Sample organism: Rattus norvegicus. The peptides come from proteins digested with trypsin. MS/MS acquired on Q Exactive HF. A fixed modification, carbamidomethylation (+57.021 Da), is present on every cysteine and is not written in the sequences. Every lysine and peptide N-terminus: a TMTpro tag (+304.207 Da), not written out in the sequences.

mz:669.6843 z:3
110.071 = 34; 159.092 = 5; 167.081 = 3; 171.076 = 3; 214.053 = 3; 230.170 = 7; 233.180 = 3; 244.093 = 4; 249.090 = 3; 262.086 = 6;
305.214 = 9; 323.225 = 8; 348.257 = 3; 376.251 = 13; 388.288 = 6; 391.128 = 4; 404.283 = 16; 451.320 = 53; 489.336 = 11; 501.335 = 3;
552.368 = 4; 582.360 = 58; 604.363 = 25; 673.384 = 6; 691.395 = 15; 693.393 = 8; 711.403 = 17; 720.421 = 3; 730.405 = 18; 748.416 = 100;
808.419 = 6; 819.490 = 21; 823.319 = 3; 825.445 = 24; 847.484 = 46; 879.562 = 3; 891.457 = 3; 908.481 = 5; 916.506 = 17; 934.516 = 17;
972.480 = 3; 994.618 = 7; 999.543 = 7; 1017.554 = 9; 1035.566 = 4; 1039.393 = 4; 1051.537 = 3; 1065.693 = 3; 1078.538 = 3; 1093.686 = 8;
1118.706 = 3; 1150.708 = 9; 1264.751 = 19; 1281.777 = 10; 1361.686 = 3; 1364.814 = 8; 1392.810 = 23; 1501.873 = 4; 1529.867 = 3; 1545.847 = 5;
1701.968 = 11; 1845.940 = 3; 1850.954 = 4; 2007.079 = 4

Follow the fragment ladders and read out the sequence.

A precursor at m/z 669.6843 with charge 3+ means a neutral mass of 2006.031 Da.

y ions in order from the C-terminus, measured from water plus a proton (19.018):
y1 451.320: +432.302 = K(+304.21)
y2 582.360: +131.040 = M
y3 711.403: +129.043 = E
y4 825.445: +114.042 = N
y5 972.480: +147.035 = M(+15.99)
Intact peptide (MH+) less the final y ion: 1034.56 = residues not identified by this step

b ions: N-terminus first, starting mass one proton (1.007):
b1 376.251: +375.244 = A with the terminal +304.21
b2 489.336: +113.085 = L/I
b3 604.363: +115.027 = D
b4 691.395: +87.032 = S
b5 748.416: +57.021 = G
b6 847.484: +99.068 = V
b7 934.516: +87.032 = S
b8 1035.566: +101.050 = T

The assignment is ALDSGVSTM[Oxidation]NEMK, and calculation gives its mass as 2006.031 Da. Caveat: nothing in these steps tells L from I.

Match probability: 99%
Annotation:
int NE 244.093
int TM[Oxidation] 249.090
int M[Oxidation]N 262.086
tag ion 305.214
a1 348.257
b1 376.251
int M[Oxidation]NE 391.128
y1 451.320
b2 489.336
y2 582.360
b3 604.363
b4-H2O 673.384
b4 691.395
y3-H2O 693.393
y3 711.403
a5 720.421
b5-H2O 730.405
b5 748.416
y4-NH3 808.419
a6 819.490
y4 825.445
b6 847.484
y5-CH4SO 908.481
b7-H2O 916.506
b7 934.516
y5 972.480
b8-H2O 1017.554
b8 1035.566
b11-CH4SO 1361.686